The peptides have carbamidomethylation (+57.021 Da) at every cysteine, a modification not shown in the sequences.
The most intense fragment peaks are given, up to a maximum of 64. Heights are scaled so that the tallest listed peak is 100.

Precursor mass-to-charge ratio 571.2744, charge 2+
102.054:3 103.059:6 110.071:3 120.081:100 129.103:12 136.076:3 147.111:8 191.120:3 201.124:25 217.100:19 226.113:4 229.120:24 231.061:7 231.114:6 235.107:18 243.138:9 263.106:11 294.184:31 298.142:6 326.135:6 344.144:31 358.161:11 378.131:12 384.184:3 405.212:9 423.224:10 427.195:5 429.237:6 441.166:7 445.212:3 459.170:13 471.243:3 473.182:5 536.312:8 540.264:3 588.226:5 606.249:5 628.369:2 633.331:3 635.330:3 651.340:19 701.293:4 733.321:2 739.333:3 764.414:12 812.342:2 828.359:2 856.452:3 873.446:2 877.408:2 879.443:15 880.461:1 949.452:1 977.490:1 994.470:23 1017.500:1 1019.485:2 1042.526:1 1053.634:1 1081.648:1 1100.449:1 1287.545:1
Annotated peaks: y1 = 147.111 | y2 = 294.184 | y3 = 423.224 | y4 = 536.312 | y5 = 651.340 | y6 = 764.414 | y7 = 879.443 | y8 = 994.470 | b2 = 263.106 | b3 = 378.131 | b5 = 606.249 | y1-H2O = 129.103 | y3-H2O = 405.212 | y5-H2O = 633.331 | b5-H2O = 588.226 | a2 = 235.107 | DI-CO internal = 201.124 | DI internal = 229.120 | DD internal = 231.061 | DDI internal = 344.144 | DLE internal = 358.161 | DDID internal = 459.170 | IDLE internal = 471.243 | Imm-E = 102.054 | Imm-F = 120.081
ID: FDDIDLEFK, 0.99
PTMs: none
Theoretical neutral mass: 1140.5339 Da
Bonds covered: 8 of 8
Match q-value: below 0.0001
Protein: Dynein axonemal heavy chain 17 (DNAH17, A0A5F9D8M1)
Location: 893-901
Neutral mass: 1140.534 Da
Residues whose order the peaks leave open: none

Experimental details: The sample is from Oryctolagus cuniculus cuniculus. Sample conditions: strain: paternal line R; material: spermatozoa. The digesting enzyme was trypsin. For these measurements the instrument was TripleTOF 5600.